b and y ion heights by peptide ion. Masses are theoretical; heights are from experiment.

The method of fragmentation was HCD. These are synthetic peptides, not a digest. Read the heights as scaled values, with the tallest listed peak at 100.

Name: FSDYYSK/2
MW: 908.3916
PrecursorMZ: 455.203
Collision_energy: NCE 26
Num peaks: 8
147.113 5 y1
234.145 20 y2
235.108 18 b2
350.135 4 b3
397.208 15 y3
560.271 20 y4
675.298 56 y5
762.330 100 y6

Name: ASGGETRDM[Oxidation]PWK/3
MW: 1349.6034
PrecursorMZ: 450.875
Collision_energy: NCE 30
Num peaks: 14
147.113 29 y1
159.076 28 b2
216.098 2 b3
333.192 6 y2
430.245 18 y3
475.232 19 y7(2+)
509.717 9 b10(2+)
539.753 4 y8(2+)
568.264 25 y9(2+)
577.280 10 y4
596.774 100 y10(2+)
640.290 81 y11(2+)
692.307 2 y5
1018.426 3 b10

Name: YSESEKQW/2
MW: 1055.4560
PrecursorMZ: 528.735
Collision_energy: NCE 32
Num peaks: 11
205.097 60 y1
251.103 80 b2
333.156 35 y2
461.251 50 y3
590.293 20 y4
596.220 5 b5
677.325 70 y5
724.315 10 b6
806.368 65 y6
852.373 35 b7
893.400 100 y7